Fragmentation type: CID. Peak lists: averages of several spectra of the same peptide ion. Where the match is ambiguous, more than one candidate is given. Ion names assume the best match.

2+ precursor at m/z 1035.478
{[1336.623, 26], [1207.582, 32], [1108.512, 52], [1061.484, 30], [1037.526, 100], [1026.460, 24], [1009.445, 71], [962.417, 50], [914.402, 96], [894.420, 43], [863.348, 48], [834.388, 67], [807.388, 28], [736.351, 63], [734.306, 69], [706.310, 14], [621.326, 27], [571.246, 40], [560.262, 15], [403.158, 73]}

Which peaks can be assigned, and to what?
621.326: y5, 736.351: y6, 807.388: y7, 894.420: y8, 1009.445: y9, 1108.512: y10, 1207.582: y11, 1336.623: y12, 834.388: y15^2, 914.402: y16^2, 403.158: b3, 571.246: b5, 734.306: b6, 863.348: b7, 962.417: b8, 1061.484: b9, 706.310: a6, 1026.460: parent-H2O^2, 560.262: internal PAYEV

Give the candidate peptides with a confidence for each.
1) IEC(+57.02)PAYEVVDSAN(+0.98)GFEIR: 0.99

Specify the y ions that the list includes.
y5, y6, y7, y8, y9, y10, y11, y12, y15 and y16.

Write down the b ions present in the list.
b3, b5, b6, b7, b8 and b9.